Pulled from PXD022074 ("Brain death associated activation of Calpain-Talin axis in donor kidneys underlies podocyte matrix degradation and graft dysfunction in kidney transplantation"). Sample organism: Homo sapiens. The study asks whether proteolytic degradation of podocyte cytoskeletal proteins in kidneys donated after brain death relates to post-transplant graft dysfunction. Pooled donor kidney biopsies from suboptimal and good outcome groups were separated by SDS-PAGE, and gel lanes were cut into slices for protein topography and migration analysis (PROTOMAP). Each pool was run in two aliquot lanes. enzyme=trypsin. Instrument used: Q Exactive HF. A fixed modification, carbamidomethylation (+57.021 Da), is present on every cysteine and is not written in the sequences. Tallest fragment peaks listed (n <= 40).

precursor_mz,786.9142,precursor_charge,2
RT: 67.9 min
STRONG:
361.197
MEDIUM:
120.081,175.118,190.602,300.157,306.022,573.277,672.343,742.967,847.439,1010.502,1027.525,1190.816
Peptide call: ADIFVQNLVPDWR, 0.99
Modified residues: none
Molecular formula: C73H109N19O20
Calculated monoisotopic mass: 1571.8096 Da
Error: +2.7 ppm
Backbone bonds with an ion: 6 of 12
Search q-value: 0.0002
Fragment ions:
ion	m/z
F immonium	120.081
y1+	175.118
b3+	300.157
y2+	361.197
y4+	573.277
y5+	672.343
y8-NH3+	1010.502
y8+	1027.525